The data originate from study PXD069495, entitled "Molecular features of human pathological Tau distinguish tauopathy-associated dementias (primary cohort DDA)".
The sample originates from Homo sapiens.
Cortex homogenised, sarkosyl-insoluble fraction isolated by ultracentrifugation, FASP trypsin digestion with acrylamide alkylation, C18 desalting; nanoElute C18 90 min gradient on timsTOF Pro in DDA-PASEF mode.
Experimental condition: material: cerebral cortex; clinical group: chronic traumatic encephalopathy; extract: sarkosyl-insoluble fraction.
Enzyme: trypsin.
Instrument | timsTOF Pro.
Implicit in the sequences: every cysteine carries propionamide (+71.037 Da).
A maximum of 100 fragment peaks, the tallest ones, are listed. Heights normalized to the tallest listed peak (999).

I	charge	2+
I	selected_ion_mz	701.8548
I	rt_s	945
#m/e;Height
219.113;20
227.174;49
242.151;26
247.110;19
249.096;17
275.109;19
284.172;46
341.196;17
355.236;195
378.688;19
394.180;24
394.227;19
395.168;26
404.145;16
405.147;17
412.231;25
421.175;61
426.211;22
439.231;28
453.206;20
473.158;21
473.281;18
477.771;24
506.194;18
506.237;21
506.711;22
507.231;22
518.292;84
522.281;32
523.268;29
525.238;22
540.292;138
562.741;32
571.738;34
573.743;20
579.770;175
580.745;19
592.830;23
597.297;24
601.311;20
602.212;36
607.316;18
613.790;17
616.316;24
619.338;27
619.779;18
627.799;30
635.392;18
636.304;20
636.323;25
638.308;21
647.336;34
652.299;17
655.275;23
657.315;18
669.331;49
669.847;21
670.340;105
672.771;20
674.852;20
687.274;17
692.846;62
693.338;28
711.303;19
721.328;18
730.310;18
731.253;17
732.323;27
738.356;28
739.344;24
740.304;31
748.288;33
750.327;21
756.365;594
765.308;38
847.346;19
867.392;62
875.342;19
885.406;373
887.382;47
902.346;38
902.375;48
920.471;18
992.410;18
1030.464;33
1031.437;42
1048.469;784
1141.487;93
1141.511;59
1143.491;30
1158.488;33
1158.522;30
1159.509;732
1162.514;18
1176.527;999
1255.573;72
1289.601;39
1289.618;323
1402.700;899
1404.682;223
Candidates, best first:
1) ILQYESEQQHK, 99%
Modified residues: none; Formula: C61H95N17O21; Theoretical neutral mass: 1401.6888 Da; Precursor mass error: +4.4 ppm; Matched intensity: 75%; Bond coverage: 9 of 10; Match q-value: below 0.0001; From protein: Sorbin and SH3 domain-containing protein 2 (SORBS2, O94875); Taxon: Homo sapiens; Order taken from the database: H10-K11
Fragment annotation: {"227.174": "b2+", "242.151": "int(LQ)", "284.172": "y2+", "355.236": "b3+", "378.688": "y6++", "394.180": "int(QQH)", "412.231": "y3+", "421.175": "int(QYE)", "518.292": "b4+", "522.281": "y4-H2O+", "523.268": "y4-NH3+", "540.292": "y4+", "579.770": "y9-H2O++", "636.304": "y10-H2O++", "647.336": "b5+", "652.299": "y5-NH3+", "669.331": "y5+", "692.846": "precursor-H2O++", "693.338": "precursor-NH3++", "738.356": "y6-H2O+", "739.344": "y6-NH3+", "756.365": "y6+", "867.392": "y7-H2O+", "885.406": "y7+", "1030.464": "y8-H2O+", "1031.437": "y8-NH3+", "1048.469": "y8+", "1158.522": "y9-H2O+", "1159.509": "y9-NH3+", "1176.527": "y9+", "1289.618": "y10+", "1402.700": "precursor+"}